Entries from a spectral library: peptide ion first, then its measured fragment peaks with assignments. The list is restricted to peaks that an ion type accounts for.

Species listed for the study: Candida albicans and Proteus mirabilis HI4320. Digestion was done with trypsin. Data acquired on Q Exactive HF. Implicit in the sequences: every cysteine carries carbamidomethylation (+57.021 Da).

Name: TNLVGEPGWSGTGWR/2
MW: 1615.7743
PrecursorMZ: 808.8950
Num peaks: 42
129.10 22 internal-VG-CO
157.10 21 internal-VG
159.09 50 W immonium
175.12 98 y1
185.17 61 internal-LV-CO
187.07 21 internal-GE
188.10 42 a2
198.09 25 b2-H2O
199.07 49 b2-NH3
200.14 41 internal-NL-CO
213.16 22 internal-LV
216.10 999 b2
228.13 40 internal-NL
270.18 18 internal-LVG
301.19 26 a3
311.17 27 b3-H2O
312.15 18 b3-NH3
327.20 17 internal-NLV
329.18 338 b3
341.16 20 internal-PGW
401.19 16 y3-NH3
418.22 37 y3
428.19 16 internal-PGWS
428.25 21 b4
502.24 20 y9²⁺
559.26 18 y5-NH3
576.29 31 y5
597.28 19 b6-NH3
614.31 21 b6
646.30 16 y6-NH3
663.32 88 y6
849.39 24 y7
906.42 41 y8
985.46 31 y9-H2O
986.45 48 y9-NH3
1003.47 686 y9
1132.51 25 y10
1171.52 29 y11-H2O
1172.51 29 y11-NH3
1189.54 285 y11
1288.61 94 y12
1401.68 19 y13
Reliability: 0.99

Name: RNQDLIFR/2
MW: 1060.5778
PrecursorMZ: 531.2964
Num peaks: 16
120.08 719 F immonium
157.11 91 y1-H2O
158.09 305 y1-NH3
175.12 999 y1
305.16 240 y2-NH3
322.19 118 y2
497.21 251 b4-NH3
514.24 724 b4
522.78 141 prec-NH3²⁺
548.36 371 y4
610.30 174 b5-NH3
627.32 334 b5
712.41 113 a6
723.38 77 b6-NH3
740.41 178 b6
905.48 193 y7
Reliability: 0.99

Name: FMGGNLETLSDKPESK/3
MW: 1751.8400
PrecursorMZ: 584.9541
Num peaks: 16
120.08 999 F immonium
129.10 365 y1-H2O
130.09 87 y1-NH3
147.11 178 y1
216.14 120 y2-H2O
229.09 249 internal-GGN
234.15 225 y2
251.12 436 a2
345.18 49 y3-H2O
360.13 47 internal-MGGN
460.24 421 y4
588.34 159 y5
703.36 43 y6
790.39 130 y7
903.48 59 y8
1004.53 79 y9
Reliability: 0.99

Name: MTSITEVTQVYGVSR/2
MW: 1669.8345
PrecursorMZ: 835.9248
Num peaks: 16
175.12 310 y1
205.10 171 a2
215.08 313 b2-H2O
233.10 391 b2
262.15 167 y2
302.12 792 b3-H2O
329.18 152 internal-VTQ
418.24 261 y4
581.30 407 y5
680.37 358 y6
808.44 328 y7
909.48 999 y8
1008.54 510 y9
1137.59 387 y10
1238.64 780 y11
1438.74 121 y13
Reliability: 0.99